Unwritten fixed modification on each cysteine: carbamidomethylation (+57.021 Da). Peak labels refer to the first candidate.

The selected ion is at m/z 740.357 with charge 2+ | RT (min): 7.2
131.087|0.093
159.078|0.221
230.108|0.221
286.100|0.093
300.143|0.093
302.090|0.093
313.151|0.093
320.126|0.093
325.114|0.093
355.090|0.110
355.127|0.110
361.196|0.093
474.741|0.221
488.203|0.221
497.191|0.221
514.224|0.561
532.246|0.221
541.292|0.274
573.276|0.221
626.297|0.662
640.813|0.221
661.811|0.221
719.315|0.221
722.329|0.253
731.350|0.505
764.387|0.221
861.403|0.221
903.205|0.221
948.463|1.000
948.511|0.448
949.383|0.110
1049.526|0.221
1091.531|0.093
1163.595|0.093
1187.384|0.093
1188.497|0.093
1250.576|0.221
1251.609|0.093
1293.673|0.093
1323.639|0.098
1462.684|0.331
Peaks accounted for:
| m/z | ion |
|---|---|
| 764.387 | y(7) |
| 948.463 | y(9) +PS |
| 474.741 | y(9) 2+ |
| 1049.526 | y(10) +T |
| 1250.576 | y(12) +SN |
| 159.078 | b(2) +SA |
| 532.246 | b(6) |
| 573.276 | y(11)-H2O 2+ |
| 514.224 | b(6)-H2O |
| 731.350 | p-H2O 2+ |
| 313.151 | int NTP |
Proposed peptides:
#1 SAASNTPSSSLSNTR (90%)
Elemental formula: C57H98N20O26
Intensity explained: 41%
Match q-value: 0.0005
Precursor neutral mass: 1478.699 Da

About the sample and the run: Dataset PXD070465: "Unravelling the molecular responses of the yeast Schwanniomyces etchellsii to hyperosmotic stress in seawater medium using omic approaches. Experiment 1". Schwanniomyces etchellsii was grown in freshwater-based (YPD) or seawater-based (SW-YPD) medium and sampled at different growth stages. Proteomes were compared to find molecular features behind its halotolerance. Sample details: organism: Schwanniomyces etchellsii; strain: CECT 11406; material: yeast cells. Digestion: trypsin. The measurements were made on TripleTOF 6600+.